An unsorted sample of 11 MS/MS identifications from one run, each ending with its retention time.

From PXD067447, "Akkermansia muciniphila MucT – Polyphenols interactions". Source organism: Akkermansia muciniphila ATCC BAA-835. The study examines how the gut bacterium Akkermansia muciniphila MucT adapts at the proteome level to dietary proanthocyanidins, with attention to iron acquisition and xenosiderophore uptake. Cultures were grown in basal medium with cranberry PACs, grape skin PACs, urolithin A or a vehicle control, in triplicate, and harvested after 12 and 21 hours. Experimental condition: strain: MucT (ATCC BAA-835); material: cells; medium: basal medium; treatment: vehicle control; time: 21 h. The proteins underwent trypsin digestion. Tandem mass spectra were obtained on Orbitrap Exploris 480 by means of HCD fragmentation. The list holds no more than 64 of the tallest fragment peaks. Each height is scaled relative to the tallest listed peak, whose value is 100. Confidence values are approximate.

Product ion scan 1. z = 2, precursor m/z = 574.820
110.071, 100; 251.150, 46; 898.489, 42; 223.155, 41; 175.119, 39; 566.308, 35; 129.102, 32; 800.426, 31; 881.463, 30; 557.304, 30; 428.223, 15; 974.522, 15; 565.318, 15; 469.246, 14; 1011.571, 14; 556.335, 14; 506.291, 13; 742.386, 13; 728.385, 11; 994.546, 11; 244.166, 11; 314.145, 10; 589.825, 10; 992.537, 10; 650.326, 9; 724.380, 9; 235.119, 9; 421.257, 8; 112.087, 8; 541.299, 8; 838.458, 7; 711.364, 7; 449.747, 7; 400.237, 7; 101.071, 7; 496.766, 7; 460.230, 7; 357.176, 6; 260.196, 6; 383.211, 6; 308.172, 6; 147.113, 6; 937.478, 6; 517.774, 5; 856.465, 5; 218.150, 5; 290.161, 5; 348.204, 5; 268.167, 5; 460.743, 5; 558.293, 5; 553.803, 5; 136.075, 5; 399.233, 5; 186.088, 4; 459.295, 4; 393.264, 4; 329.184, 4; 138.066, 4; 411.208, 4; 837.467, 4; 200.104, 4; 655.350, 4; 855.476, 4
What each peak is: y1 at 175.119, y4 at 565.318, y5 at 728.385, y7 at 898.489, y7^2 at 449.747, y8 at 1011.571, y8^2 at 506.291, b2 at 251.150, b3 at 308.172, b4 at 421.257, b6 at 655.350, b8 at 974.522, y5-NH3 at 711.364, y7-NH3 at 881.463, y8-NH3 at 994.546, b3-H2O at 290.161, a2 at 223.155, a4 at 393.264, prec-NH3^2 at 566.308, imm H at 110.071, imm R-NH3 at 112.087, imm Y at 136.075
Likeliest peptide: HLGIYAYRR
Confidence: 0.99
RT (min): 14.1

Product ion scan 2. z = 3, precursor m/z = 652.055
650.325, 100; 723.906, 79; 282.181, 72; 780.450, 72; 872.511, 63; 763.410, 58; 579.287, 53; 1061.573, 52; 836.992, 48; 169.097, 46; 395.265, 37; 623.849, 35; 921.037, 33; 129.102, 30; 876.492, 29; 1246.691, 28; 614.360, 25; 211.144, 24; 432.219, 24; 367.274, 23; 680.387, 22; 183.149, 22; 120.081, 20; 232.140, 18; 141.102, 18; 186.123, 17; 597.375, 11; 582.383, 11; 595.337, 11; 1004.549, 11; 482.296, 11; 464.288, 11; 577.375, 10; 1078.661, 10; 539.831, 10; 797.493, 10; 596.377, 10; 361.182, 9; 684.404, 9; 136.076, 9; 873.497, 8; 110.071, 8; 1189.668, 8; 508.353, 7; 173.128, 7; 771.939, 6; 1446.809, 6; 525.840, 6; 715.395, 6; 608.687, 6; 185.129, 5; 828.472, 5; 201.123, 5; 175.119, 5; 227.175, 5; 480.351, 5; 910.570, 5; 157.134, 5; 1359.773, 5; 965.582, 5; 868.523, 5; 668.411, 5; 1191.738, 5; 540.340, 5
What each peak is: y1 at 175.119, y2 at 232.140, y3 at 361.182, y4 at 432.219, y5 at 579.287, y6 at 650.325, y7 at 763.410, y8 at 876.492, y9 at 1004.549, y10 at 1061.573, y11 at 1189.668, y11^2 at 595.337, y12 at 1246.691, y12^2 at 623.849, y13 at 1359.773, y13^2 at 680.387, y14 at 1446.809, y14^2 at 723.906, y15^2 at 780.450, y16^2 at 836.992, y17^2 at 872.511, y18^2 at 921.037, y18^3 at 614.360, b2 at 211.144, b3 at 282.181, b4 at 395.265, b5 at 508.353, b11 at 1078.661, b11^2 at 539.831, b12 at 1191.738, b12^2 at 596.377, b16^2 at 797.493, y14-NH3^2 at 715.395, y15-NH3^2 at 771.939, y16-NH3^2 at 828.472, b6-H2O at 577.375, a2 at 183.149, a5 at 480.351, int(PA-CO) at 141.102, int(AL-CO) at 157.134, int(PA) at 169.097, int(LS-CO) at 173.128, int(AL) at 185.129, int(GK) at 186.123, int(LS) at 201.123, int(LL) at 227.175, int(PALLS) at 482.296, imm F at 120.081
Likeliest peptide: IPALLSIGKGQLLAFAEGR
Confidence: 0.99
RT (min): 45.3

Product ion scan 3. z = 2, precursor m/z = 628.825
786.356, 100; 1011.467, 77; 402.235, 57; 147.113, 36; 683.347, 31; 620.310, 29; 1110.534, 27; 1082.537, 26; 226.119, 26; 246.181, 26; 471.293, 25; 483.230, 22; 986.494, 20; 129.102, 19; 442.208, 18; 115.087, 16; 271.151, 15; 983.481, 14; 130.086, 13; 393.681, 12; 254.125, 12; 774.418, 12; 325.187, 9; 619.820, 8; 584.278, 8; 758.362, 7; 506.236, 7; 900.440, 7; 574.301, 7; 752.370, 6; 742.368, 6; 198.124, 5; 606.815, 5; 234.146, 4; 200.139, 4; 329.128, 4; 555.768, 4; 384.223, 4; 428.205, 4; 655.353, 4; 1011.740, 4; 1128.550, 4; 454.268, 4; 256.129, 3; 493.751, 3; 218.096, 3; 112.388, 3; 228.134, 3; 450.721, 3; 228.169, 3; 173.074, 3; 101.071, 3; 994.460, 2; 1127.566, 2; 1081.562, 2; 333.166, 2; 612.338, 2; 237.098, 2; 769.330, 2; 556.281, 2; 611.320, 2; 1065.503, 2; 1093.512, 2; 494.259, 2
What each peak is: y1 at 147.113, y2 at 246.181, y4 at 471.293, y5 at 574.301, y7 at 774.418, y9 at 986.494, y9^2 at 493.751, b2 at 271.151, b4 at 483.230, b5 at 584.278, b6 at 683.347, b7 at 786.356, b7^2 at 393.681, b8^2 at 442.208, b9 at 1011.467, b9^2 at 506.236, b10 at 1110.534, b10^2 at 555.768, y1-H2O at 129.102, y1-NH3 at 130.086, y2-H2O at 228.169, y4-NH3 at 454.268, b2-NH3 at 254.125, b7-NH3 at 769.330, b10-NH3 at 1093.512, a5 at 556.281, a6 at 655.353, a7 at 758.362, a10 at 1082.537, prec-H2O^2 at 619.820, prec-NH3^2 at 620.310, int(PQ-CO) at 198.124, int(QV-CO) at 200.139, int(PQ) at 226.119, int(QV) at 228.134, int(PQV) at 325.187, int(CPQ) at 329.128, imm Q at 101.071
Likeliest peptide: NRPDTVCPQVK
Confidence: 0.99
RT (min): 11.3

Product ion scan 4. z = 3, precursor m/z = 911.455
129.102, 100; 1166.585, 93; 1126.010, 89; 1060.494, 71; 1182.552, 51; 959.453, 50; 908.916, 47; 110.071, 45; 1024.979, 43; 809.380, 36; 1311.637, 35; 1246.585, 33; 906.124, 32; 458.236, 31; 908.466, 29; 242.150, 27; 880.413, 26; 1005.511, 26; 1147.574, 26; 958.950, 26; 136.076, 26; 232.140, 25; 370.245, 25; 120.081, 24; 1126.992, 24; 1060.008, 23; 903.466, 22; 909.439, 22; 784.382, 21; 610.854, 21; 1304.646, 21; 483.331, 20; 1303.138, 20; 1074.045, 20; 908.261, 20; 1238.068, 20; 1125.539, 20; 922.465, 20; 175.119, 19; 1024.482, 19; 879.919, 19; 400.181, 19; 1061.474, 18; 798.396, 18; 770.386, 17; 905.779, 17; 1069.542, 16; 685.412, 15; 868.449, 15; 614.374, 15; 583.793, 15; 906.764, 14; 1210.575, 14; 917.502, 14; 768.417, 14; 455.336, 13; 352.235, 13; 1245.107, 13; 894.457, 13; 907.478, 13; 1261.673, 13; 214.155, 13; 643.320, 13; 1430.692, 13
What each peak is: y1 at 175.119, y2 at 232.140, y4 at 458.236, y7 at 809.380, y8 at 922.465, y9 at 1069.542, y10 at 1166.585, y10^2 at 583.793, y15^2 at 879.919, y17^2 at 958.950, y18^2 at 1024.482, y19^2 at 1060.008, b3 at 370.245, b4 at 483.331, b5 at 614.374, b6 at 685.412, b8 at 917.502, y11-H2O^2 at 643.320, b3-H2O at 352.235, a4 at 455.336, prec-NH3^3 at 905.779, imm H at 110.071, imm F at 120.081, imm Y at 136.076, y17^2 iso1 at 959.453, y18^2 iso1 at 1024.979
Likeliest peptide: KLQIMAMTGPGWDHPFLSTYPEGR
Confidence: 0.99
RT (min): 36.5

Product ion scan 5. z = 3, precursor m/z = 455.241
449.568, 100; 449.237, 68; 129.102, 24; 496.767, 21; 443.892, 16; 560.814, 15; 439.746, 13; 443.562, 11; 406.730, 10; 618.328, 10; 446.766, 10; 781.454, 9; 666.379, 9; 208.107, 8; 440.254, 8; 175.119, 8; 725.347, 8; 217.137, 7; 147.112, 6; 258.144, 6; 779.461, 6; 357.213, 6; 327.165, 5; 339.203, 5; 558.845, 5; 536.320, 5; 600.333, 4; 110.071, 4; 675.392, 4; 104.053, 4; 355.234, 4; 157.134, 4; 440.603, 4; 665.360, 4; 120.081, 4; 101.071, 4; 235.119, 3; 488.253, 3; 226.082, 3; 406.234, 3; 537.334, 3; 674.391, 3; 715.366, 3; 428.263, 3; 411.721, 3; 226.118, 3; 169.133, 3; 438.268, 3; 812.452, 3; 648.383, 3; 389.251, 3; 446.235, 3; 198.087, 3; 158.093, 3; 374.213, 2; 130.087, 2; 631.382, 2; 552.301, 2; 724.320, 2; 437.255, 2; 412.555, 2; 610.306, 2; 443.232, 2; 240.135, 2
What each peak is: y1 at 175.119, y3 at 389.251, y4 at 536.320, y5 at 665.360, y7^2 at 439.746, y8^2 at 496.767, y9^2 at 560.814, y9^3 at 374.213, y10^2 at 618.328, y10^3 at 412.555, y1-NH3 at 158.093, y8-NH3^2 at 488.253, y9-NH3^2 at 552.301, b2-H2O at 226.082, a1 at 101.071, prec-H2O^3 at 449.237, prec-NH3^3 at 449.568, imm F at 120.081
Likeliest peptide: QDKNGREFTLR
Confidence: 0.99
RT (min): 12.0

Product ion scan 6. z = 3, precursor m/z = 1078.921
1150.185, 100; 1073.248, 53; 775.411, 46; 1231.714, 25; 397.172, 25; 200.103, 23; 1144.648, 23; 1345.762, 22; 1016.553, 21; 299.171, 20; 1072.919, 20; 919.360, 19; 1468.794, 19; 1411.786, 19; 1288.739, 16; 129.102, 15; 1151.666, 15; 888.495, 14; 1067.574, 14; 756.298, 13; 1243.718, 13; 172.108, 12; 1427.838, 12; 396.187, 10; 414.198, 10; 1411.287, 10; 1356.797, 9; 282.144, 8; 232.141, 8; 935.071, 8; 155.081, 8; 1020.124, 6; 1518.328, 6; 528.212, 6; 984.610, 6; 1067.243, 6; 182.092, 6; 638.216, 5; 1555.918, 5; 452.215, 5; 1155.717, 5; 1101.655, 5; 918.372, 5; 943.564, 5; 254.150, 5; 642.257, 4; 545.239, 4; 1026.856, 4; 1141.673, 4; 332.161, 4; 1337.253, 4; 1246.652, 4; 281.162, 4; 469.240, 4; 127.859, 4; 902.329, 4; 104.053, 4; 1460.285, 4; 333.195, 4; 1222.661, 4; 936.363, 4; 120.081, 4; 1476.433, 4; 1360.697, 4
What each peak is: y2 at 232.141, y7 at 775.411, y8 at 888.495, y9 at 1016.553, y10 at 1144.648, y11 at 1243.718, y12 at 1356.797, y13 at 1427.838, y17^2 at 935.071, y18^2 at 984.610, y19^2 at 1020.124, y20^2 at 1101.655, y21^2 at 1150.185, y22^2 at 1231.714, y23^2 at 1288.739, y24^2 at 1345.762, y25^2 at 1411.287, y26^2 at 1468.794, y27^2 at 1518.328, b2 at 200.103, b3 at 299.171, b4 at 414.198, b5 at 545.239, y21-NH3^2 at 1141.673, y24-NH3^2 at 1337.253, y26-NH3^2 at 1460.285, b2-H2O at 182.092, b3-H2O at 281.162, b3-NH3 at 282.144, b4-H2O at 396.187, b4-NH3 at 397.172, b5-NH3 at 528.212, b6-NH3 at 642.257, b7-NH3 at 756.298, b8-H2O at 918.372, b8-NH3 at 919.360, a2 at 172.108, prec-H2O^3 at 1072.919, prec-NH3^3 at 1073.248, int(PG) at 155.081, int(PYA) at 332.161, imm M at 104.053, imm F at 120.081, y25^2 iso1 at 1411.786
Likeliest peptide: QAVDMNNYPYAVSLLKALVKQLPGFLEGR
Confidence: 0.99
RT (min): 56.2

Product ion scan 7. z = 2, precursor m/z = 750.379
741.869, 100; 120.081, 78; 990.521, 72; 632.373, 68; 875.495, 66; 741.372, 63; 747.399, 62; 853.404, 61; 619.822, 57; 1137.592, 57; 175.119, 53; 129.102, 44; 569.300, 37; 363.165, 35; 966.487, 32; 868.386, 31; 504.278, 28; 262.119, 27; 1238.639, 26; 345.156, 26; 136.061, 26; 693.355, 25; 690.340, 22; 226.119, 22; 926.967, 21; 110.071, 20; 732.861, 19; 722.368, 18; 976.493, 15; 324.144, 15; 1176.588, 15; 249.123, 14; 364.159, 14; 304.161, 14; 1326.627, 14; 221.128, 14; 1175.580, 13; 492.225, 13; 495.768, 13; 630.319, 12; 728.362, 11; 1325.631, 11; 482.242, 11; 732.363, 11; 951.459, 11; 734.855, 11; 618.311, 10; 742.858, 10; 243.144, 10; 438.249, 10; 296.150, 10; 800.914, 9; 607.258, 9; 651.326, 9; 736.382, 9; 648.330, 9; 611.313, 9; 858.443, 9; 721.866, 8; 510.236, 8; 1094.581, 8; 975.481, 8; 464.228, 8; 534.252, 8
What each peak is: y1 at 175.119, y2 at 304.161, y4 at 504.278, y5 at 632.373, y6 at 747.399, y7 at 875.495, y7^2 at 438.249, y8 at 990.521, y8^2 at 495.768, y9 at 1137.592, y9^2 at 569.300, y10 at 1238.639, y10^2 at 619.822, y11^2 at 693.355, y12^2 at 721.866, b3 at 262.119, b4 at 363.165, b5 at 510.236, b8 at 868.386, b12 at 1325.631, y10-NH3^2 at 611.313, b4-H2O at 345.156, b5-H2O at 492.225, a5 at 482.242, prec-H2O^2 at 741.372, prec-NH3^2 at 741.869, int(FT-CO) at 221.128, int(FT) at 249.123, imm F at 120.081
Likeliest peptide: GGFTFDKDKSIER
Confidence: 0.99
Another precursor seems to contribute: EYNKIYGVTEER (2+, m/z 750.87): y4 at 534.252, y6 at 690.340, y7 at 853.404, y8 at 966.487, y9 at 1094.581, b11 at 1326.627
RT (min): 17.6

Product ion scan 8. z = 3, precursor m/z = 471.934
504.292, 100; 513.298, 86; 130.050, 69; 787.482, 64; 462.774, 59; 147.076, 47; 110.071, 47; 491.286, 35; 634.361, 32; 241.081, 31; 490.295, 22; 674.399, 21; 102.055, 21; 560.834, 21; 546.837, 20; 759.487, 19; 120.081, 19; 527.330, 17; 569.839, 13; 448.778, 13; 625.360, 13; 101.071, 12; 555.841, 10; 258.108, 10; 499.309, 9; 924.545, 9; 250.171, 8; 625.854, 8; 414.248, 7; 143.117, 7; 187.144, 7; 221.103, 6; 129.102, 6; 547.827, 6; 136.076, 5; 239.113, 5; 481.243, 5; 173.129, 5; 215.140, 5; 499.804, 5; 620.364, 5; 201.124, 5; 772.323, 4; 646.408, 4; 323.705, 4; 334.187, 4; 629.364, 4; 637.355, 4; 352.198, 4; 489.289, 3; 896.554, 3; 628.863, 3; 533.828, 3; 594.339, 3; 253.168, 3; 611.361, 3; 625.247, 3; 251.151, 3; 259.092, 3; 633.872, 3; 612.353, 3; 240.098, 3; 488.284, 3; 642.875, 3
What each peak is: y1 at 147.076, b4 at 414.248, b5 at 527.330, b6 at 674.399, b7 at 787.482, b8 at 924.545, b8^2 at 462.774, b9^2 at 513.298, b10^2 at 569.839, b11^2 at 634.361, y1-NH3 at 130.050, y2-H2O at 258.108, y2-NH3 at 259.092, b2-NH3 at 253.168, b9-H2O^2 at 504.292, b10-H2O^2 at 560.834, b11-H2O^2 at 625.360, b11-NH3^2 at 625.854, a6 at 646.408, a7 at 759.487, int(TI-CO) at 187.144, int(TI) at 215.140, int(HT-H2O) at 221.103, int(HT) at 239.113, int(IH) at 251.151, int(IHT-H2O) at 334.187, int(IHT) at 352.198, int(HTIE) at 481.243, imm Q at 101.071, imm E at 102.055, imm H at 110.071, imm F at 120.081
Likeliest peptide: LRSGLFIHTIEQ
Confidence: 0.99
RT (min): 26.4

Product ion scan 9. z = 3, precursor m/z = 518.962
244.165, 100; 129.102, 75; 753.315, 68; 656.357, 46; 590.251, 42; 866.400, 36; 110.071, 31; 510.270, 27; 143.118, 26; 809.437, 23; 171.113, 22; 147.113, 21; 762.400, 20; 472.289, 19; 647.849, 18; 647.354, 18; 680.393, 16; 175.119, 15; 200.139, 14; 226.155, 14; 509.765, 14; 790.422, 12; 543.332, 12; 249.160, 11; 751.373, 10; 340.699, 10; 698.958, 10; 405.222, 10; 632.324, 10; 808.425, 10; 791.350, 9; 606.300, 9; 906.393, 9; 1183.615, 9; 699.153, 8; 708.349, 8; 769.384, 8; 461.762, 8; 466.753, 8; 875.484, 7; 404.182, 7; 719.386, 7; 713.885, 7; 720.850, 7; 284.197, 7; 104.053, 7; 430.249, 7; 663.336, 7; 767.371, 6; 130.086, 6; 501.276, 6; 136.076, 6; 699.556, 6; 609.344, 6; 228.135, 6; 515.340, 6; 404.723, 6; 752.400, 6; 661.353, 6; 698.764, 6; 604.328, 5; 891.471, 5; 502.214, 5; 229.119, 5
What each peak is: y1 at 147.113, y2 at 244.165, y6 at 661.353, y7 at 762.400, y8 at 875.484, y13^2 at 713.885, b4 at 430.249, b5 at 543.332, b6 at 680.393, b6^2 at 340.699, b12^2 at 656.357, y1-H2O at 129.102, y1-NH3 at 130.086, y2-H2O at 226.155, b12-H2O^2 at 647.354, b12-NH3^2 at 647.849, a5 at 515.340, imm M at 104.053, imm H at 110.071
Likeliest peptide: KGMLIHLTSSKDPK
Confidence: 0.99
RT (min): 12.7

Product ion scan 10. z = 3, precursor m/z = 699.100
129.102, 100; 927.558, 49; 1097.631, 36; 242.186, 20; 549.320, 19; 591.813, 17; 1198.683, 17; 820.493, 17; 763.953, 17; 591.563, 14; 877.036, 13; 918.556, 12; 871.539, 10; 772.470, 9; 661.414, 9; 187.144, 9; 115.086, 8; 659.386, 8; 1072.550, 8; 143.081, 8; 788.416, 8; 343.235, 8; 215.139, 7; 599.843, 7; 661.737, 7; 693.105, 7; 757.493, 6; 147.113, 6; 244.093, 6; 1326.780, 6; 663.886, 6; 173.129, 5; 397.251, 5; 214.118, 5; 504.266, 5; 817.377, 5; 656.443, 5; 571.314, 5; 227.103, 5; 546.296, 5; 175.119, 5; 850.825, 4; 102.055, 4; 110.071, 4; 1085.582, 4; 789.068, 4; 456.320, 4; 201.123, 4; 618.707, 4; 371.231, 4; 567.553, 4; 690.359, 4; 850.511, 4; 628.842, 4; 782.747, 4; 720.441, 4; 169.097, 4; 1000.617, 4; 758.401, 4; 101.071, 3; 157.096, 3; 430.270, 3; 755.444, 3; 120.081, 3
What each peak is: y1 at 147.113, y4 at 546.296, y5 at 659.386, y6 at 772.470, y7 at 871.539, y9 at 1097.631, y9^2 at 549.320, y10 at 1198.683, y10^2 at 599.843, y11 at 1326.780, y11^2 at 663.886, y12^2 at 720.441, y13^2 at 763.953, y14^2 at 820.493, y15^2 at 877.036, y16^2 at 927.558, y16^3 at 618.707, b2 at 242.186, b3 at 343.235, b4 at 456.320, b6 at 656.443, y1-H2O at 129.102, y6-NH3 at 755.444, y16-H2O^2 at 918.556, prec-H2O^3 at 693.105, int(LS-CO) at 173.129, int(TL-CO) at 187.144, int(LS) at 201.123, int(TL) at 215.139, int(PE) at 227.103, int(NE) at 244.093, int(SLKT) at 430.270, imm E at 102.055
Likeliest peptide: LKTLLSLKTPEVIIRNEK
Confidence: 0.99
RT (min): 27.1

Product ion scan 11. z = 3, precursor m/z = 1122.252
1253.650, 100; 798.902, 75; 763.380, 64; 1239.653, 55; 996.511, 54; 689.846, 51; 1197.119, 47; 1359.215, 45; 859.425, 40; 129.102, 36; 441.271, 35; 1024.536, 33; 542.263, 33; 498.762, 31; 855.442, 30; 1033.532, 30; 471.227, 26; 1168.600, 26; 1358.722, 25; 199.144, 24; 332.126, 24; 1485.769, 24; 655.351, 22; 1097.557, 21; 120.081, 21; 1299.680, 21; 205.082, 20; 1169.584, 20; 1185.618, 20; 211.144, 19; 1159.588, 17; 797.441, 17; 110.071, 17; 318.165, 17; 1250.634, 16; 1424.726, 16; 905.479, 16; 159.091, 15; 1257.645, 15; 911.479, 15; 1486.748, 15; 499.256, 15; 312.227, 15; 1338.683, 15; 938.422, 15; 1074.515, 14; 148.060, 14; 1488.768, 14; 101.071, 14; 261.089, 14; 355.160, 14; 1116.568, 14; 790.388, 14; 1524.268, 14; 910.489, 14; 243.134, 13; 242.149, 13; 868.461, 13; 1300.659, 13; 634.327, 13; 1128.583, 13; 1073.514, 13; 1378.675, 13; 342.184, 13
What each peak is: y1 at 148.060, y2 at 205.082, y3 at 318.165, y8 at 859.425, y11 at 1185.618, y12 at 1299.680, y13 at 1485.769, b2 at 199.144, b3 at 312.227, b4 at 441.271, b8 at 910.489, b9 at 1024.536, b11 at 1250.634, b12 at 1378.675, b12^2 at 689.846, b13^2 at 763.380, b14^2 at 798.902, b15^2 at 855.442, b18^2 at 1033.532, b21^2 at 1197.119, b22^2 at 1253.650, b24^2 at 1358.722, b26^2 at 1488.768, b27^2 at 1524.268, y11-NH3 at 1168.600, y17-H2O^2 at 911.479, b14-NH3^2 at 790.388, prec-NH3^3 at 1116.568, int(IP) at 211.144, int(ALG) at 242.149, int(LE) at 243.134, int(ME) at 261.089, int(MEA) at 332.126, int(PIM) at 342.184, int(PEQ) at 355.160, int(PIME) at 471.227, int(PIMEA) at 542.263, int(PIMEAL) at 655.351, imm Q at 101.071, imm F at 120.081, imm W at 159.091, b24^2 iso1 at 1359.215
Likeliest peptide: VVLEPKEDNPEQFAIVAWNGRIPIMEALGE
Confidence: 0.99
RT (min): 51.0